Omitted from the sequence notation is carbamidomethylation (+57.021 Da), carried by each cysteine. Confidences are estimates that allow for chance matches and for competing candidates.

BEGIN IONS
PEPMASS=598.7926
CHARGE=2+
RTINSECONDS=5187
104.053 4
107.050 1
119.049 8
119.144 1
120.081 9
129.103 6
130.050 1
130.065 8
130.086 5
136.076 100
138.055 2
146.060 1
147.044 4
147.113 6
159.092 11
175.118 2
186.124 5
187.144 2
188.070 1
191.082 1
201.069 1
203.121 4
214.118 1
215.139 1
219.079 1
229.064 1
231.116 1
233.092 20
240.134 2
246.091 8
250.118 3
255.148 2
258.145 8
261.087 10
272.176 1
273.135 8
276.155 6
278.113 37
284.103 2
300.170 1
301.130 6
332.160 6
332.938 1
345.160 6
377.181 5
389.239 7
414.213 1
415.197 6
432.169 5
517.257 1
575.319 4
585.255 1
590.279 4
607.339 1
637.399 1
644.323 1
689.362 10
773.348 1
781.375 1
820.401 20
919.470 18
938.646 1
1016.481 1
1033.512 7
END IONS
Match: YNVMNWLEK
Certainty: near certain, 99%
Next best: none
Formula: C55H81N13O15S
Calculated mass: 1195.5696 Da
Precursor mass error: +0.9 ppm
Cleavages seen: 8 of 8
Order not fixed by the main ion series: none
Interpreted peaks: 147.113 (y_1), 276.155 (y_2), 389.239 (y_3), 575.319 (y_4), 689.362 (y_5), 820.401 (y_6), 919.470 (y_7), 1033.512 (y_8), 517.257 (y_8++), 278.113 (b_2), 377.181 (b_3), 129.103 (y_1-H2O), 130.086 (y_1-NH3), 258.145 (y_2-H2O), 1016.481 (y_8-NH3), 261.087 (b_2-NH3), 250.118 (a_2), 590.279 (parent-NH3++), 186.124 (int(NV-CO)), 203.121 (int(VM-CO)), 214.118 (int(NV)), 231.116 (int(VM)), 246.091 (int(MN)), 272.176 (int(WL-CO)), 273.135 (int(NW-CO)), 300.170 (int(WL)), 301.130 (int(NW)), 345.160 (int(NVM)), 414.213 (int(NWL)), 432.169 (int(MNW)), 104.053 (immonium M), 136.076 (immonium Y), 159.092 (immonium W)

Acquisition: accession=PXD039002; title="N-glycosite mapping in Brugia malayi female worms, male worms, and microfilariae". Biological source: Brugia malayi. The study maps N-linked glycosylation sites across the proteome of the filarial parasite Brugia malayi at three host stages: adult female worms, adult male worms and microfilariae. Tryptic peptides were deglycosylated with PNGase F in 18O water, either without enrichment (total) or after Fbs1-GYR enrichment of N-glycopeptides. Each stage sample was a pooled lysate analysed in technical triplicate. Proteolytic enzyme: trypsin. Spectra were acquired by HCD fragmentation; the instrument was Q Exactive.